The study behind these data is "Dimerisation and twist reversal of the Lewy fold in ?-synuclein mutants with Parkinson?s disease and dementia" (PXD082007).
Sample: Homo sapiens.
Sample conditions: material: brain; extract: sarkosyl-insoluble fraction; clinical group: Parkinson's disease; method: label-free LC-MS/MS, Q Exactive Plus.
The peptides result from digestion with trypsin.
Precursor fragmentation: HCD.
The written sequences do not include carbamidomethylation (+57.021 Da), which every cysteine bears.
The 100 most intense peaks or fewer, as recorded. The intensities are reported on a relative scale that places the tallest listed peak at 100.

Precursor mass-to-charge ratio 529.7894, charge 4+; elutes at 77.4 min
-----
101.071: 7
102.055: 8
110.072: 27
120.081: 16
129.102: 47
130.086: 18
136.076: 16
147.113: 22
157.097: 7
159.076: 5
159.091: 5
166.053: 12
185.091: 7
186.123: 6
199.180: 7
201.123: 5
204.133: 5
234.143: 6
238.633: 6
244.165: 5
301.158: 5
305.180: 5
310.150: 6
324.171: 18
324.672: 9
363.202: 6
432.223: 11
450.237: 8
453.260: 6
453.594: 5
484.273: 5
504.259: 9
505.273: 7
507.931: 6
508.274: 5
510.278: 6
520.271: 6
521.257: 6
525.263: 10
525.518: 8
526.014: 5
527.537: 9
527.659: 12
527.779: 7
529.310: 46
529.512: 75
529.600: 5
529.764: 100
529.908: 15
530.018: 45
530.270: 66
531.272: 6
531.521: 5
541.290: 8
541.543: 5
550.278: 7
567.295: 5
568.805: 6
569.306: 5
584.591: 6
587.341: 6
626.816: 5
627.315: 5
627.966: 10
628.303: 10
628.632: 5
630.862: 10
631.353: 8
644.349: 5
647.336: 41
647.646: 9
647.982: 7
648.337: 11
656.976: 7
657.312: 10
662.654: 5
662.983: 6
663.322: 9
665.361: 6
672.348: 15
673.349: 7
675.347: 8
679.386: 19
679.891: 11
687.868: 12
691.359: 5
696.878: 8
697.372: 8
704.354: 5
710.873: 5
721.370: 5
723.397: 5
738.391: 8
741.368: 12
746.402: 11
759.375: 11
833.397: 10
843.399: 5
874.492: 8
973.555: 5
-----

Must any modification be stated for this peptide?
No, none.

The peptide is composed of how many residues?
Its length is 22 residues.

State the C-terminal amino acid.
Lysine, i.e. K.

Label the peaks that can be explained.
147.113: y1; 204.133: y2; 305.180: y3; 550.278: y6; 647.336: y7; 324.171: y7++; 746.402: y8; 874.492: y9; 973.555: y10; 587.341: y12++; 630.862: y13++; 679.386: y14++; 453.260: y14+++; 310.150: b3; 504.259: b5; 301.158: b6++; 672.348: b7; 759.375: b8; 129.102: y1-H2O; 130.086: y1-NH3; 186.123: y2-H2O; 741.368: b8-H2O; 644.349: a7; 363.202: int PPPA; 484.273: int PSSLV; 110.072: H immonium; 324.672: y7++ 13C; 453.594: y14+++ 13C; 648.337: y7 13C; 673.349: b7 13C; 679.891: y14++ 13C

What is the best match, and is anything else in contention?
ATHPPPASPSSLVKVPSSATGK
Estimated probability: 99%
Alternative assignments: none close

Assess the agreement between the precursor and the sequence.
The calculated m/z comes out at 529.7904, for an error of -1.9 ppm.

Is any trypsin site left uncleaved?
1 found, after K14.

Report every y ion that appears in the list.
y1, y2, y3, y6, y7, y8, y9, y10, y12, y13 and y14.

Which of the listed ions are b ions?
b3, b5, b6, b7 and b8.